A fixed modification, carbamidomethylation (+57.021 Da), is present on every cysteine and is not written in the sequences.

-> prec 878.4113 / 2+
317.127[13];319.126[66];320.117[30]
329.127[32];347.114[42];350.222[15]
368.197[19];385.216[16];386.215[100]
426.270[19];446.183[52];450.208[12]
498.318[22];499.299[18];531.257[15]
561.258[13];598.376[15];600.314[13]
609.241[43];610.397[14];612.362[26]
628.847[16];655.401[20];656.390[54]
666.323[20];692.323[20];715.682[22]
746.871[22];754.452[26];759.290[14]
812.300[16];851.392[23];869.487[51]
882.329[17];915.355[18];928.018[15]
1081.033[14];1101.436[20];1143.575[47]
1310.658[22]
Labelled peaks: 386.215 y3+ +PNR, 499.299 y4+ +L, 598.376 y5+ +V, 655.401 y6+ +G, 754.452 y7+ +V, 869.487 y8+ +D, 1310.658 y11+ +YDY, 347.114 b2+ +CW, 446.183 b3+ +V, 609.241 b4+ +Y, 1101.436 b8+, 319.126 a2+
Proposed peptides:
- CWVYDYDVGVLPNR	0.99
Modified residues: only the fixed ones
Molecular formula: C80H114N20O23S
Theoretical neutral mass: 1754.8086 Da
Error: -0.3 ppm
Bonds covered: 9 of 13
Protein match: Beta/gamma crystallin family protein (CCNA_01075, A0A0H3C5H4)
Position in protein: 113-126
Precursor neutral mass: 1754.808 Da
Stretches of unproven order: C1-W2, D5-Y6, P12-R14

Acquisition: Sample from Caulobacter vibrioides NA1000. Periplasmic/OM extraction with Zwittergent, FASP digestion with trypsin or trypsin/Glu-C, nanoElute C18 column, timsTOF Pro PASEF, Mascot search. Recorded for this sample: strain: NA1000; medium: PYE. Digest: trypsin. Tandem mass spectra were obtained on timsTOF Pro.